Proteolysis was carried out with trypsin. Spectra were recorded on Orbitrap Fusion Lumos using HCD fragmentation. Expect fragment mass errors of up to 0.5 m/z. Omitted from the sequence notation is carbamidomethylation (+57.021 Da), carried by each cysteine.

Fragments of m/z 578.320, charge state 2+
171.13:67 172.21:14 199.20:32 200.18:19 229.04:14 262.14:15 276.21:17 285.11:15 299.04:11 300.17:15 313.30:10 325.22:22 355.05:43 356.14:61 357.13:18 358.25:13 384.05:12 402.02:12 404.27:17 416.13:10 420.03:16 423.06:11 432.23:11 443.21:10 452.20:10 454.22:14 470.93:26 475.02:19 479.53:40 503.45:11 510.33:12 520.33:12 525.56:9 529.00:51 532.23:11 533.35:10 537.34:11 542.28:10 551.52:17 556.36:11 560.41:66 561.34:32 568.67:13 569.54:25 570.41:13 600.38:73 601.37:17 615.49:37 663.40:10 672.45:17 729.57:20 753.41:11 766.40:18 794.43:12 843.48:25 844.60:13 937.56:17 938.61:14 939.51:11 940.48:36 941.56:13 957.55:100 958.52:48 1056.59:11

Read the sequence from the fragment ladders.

Precursor m/z = 578.320, charge = 2+, neutral mass = 1154.625 Da.

Beginning at water plus a proton (19.018), read the y ions from the C-terminus:
y2 276.21: +257.19 = perhaps A + W, or C(+57.02) + P, or E + K/Q, or R + T (order unknown)
y3 404.27: +128.06 = K/Q
y4 503.45: +99.18 = V
y5 600.38: +96.93 = P
y6 729.57: +129.19 = E
y7 843.48: +113.91 = N
y8 957.55: +114.07 = N
y9 1056.59: +99.04 = V
Last y ion to MH+: 99.04 = V

Stepping through the b ions from the N-terminus, beginning from a proton (1.007):
b2 199.20: +198.19 = perhaps P + T, or V + V (order unknown)
b3 313.30: +114.10 = N
b5 556.36: +243.06 = perhaps D + K/Q, or E + N, or G + W, or R + S (order unknown)

Partial sequence: VVNNEPV(K/Q)<257.19>.

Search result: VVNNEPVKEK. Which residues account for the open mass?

Gap 257.19 -> EK (257.138)
The peptide's calculated mass is 1154.630 Da.

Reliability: 99%
Peak assignments: [(276.21, "y2"), (404.27, "y3"), (503.45, "y4"), (600.38, "y5"), (729.57, "y6"), (843.48, "y7"), (957.55, "y8"), (479.53, "y8(2+)"), (1056.59, "y9"), (529.00, "y9(2+)"), (199.20, "b2"), (313.30, "b3"), (556.36, "b5"), (940.48, "y8-17"), (171.13, "a2"), (569.54, "parent-18(2+)"), (601.37, "y5 M+1"), (844.60, "y7 M+1"), (941.56, "y8-17 M+1"), (958.52, "y8 M+1")]